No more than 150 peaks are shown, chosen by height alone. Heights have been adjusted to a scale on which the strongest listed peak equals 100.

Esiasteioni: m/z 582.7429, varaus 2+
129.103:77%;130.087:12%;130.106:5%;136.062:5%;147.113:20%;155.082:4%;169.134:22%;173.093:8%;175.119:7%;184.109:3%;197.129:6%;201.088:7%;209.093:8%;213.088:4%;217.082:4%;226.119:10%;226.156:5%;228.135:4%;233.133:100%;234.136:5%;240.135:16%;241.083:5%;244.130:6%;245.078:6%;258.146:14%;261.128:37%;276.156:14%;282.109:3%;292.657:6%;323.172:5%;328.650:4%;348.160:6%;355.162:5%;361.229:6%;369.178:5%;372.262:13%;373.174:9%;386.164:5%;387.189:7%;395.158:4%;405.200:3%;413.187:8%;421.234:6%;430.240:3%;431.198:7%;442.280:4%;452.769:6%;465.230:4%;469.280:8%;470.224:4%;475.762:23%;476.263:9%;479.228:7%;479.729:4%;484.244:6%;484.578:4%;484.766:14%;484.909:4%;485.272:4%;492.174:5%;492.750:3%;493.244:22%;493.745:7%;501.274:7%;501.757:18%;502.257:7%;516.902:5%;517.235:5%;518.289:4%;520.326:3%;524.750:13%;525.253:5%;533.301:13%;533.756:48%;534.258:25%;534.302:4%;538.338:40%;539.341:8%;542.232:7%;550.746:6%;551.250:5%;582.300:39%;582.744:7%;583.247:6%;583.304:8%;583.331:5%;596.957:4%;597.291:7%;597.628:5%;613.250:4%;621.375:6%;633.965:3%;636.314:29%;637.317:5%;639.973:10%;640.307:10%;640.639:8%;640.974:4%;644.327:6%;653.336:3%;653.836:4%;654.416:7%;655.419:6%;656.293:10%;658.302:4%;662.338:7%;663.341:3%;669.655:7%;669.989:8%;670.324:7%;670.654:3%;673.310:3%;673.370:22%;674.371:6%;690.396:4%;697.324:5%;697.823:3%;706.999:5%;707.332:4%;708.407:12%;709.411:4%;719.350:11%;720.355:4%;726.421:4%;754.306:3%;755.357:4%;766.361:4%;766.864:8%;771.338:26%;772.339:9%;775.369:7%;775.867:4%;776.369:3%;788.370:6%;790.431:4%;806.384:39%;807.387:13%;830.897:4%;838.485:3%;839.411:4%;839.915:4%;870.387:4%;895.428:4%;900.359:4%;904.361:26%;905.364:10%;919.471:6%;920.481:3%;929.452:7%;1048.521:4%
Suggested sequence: M(ox)IST(ph)PS(ph)PKK
Est. probability: 98%
Also possible: -
Monoisotopic mass: 1163.4699 Da
Precursor mass error: +1.2 ppm
Intensity explained: 41%
Cleavages seen: 5 of 8
Peak identities:
m/z 129.103: y(1)-H2O
m/z 130.087: y(1)-NH3
m/z 130.106: y(1)-H2O isotope
m/z 147.113: y(1)
m/z 197.129: b(2)-CH4SO
m/z 233.133: a(2)
m/z 234.136: a(2) isotope
m/z 261.128: b(2)
m/z 348.160: b(3)
m/z 372.262: y(3)
m/z 431.198: b(4)-H3PO4
m/z 533.756: precursor-H3PO4^2+
m/z 534.258: precursor-H3PO4^2+ isotope
m/z 538.338: y(5)-H3PO4
m/z 539.341: y(5)-H3PO4 isotope
m/z 550.746: precursor-CH4SO^2+
m/z 551.250: precursor-CH4SO^2+ isotope
m/z 582.744: precursor^2+
m/z 583.247: precursor^2+ isotope
m/z 636.314: y(5)
m/z 637.317: y(5) isotope
m/z 719.350: y(6)-H3PO4
m/z 720.355: y(6)-H3PO4 isotope
m/z 806.384: y(7)-H3PO4
m/z 807.387: y(7)-H3PO4 isotope
m/z 904.361: y(7)
m/z 905.364: y(7) isotope
m/z 919.471: y(8)-H3PO4
m/z 920.481: y(8)-H3PO4 isotope

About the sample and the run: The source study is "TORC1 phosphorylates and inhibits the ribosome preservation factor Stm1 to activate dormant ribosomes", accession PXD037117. Organisms in this study: Saccharomyces cerevisiae and Homo sapiens. Recorded for this sample: extract: phosphopeptides (Fe(III)-IMAC enrichment). The data come from Orbitrap Fusion Lumos.